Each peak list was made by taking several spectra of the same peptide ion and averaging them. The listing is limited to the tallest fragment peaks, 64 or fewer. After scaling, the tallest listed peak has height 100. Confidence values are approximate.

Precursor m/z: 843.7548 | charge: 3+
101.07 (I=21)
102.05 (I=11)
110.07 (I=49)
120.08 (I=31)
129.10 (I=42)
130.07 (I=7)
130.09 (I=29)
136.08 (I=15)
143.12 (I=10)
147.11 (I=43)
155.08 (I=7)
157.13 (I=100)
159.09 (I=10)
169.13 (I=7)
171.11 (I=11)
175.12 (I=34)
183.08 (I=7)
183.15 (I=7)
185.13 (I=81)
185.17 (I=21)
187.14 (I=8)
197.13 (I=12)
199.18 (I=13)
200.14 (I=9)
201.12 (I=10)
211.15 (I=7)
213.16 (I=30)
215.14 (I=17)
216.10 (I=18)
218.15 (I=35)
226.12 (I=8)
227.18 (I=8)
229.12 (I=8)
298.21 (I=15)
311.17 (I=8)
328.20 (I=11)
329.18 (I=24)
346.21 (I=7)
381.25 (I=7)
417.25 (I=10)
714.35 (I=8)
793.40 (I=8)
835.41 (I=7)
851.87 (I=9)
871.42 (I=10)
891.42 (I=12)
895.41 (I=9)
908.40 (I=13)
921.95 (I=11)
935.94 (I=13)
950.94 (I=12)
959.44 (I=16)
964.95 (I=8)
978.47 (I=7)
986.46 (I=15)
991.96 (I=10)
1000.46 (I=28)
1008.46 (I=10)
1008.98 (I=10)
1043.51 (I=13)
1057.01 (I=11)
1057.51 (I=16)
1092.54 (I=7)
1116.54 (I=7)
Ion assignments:
m/z 147.11: y1 +K
m/z 218.15: y2 +A
m/z 346.21: y3 +Q
m/z 417.25: y4 +A
m/z 959.44: y16²⁺
m/z 1008.98: y17²⁺ +V
m/z 1116.54: y19²⁺ +TN
m/z 185.13: b2 +AL
m/z 298.21: b3 +L
m/z 714.35: b13²⁺
m/z 871.42: b15²⁺ +WQ
m/z 935.94: b16²⁺ +E
m/z 1000.46: b17²⁺ +E
m/z 1057.01: b18²⁺ +L
m/z 1092.54: b19²⁺ +A
m/z 129.10: y1-H2O
m/z 130.09: y1-NH3
m/z 200.14: y2-H2O
m/z 201.12: y2-NH3
m/z 328.20: y3-H2O
m/z 329.18: y3-NH3
m/z 950.94: y16-NH3²⁺
m/z 1057.51: y18-NH3²⁺
m/z 381.25: b4-H2O
m/z 991.96: b17-NH3²⁺
m/z 157.13: a2
m/z 143.12: internal GL-CO
m/z 171.11: internal GL
m/z 187.14: internal LT-CO
m/z 197.13: internal LT-H2O
m/z 199.18: internal LL-CO
m/z 215.14: internal LT
m/z 216.10: internal TN
m/z 227.18: internal LL
m/z 101.07: imm(Q)
m/z 102.05: imm(E)
m/z 110.07: imm(H)
m/z 159.09: imm(W)
Leading candidate: ALLTNVHGLNLENWQEELAQAK plus a potassium ion in place of a proton (+37.956 Da), site not determined - 99%
Taxon: Escherichia coli

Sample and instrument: This one is from Escherichia coli. Precursor fragmentation: HCD.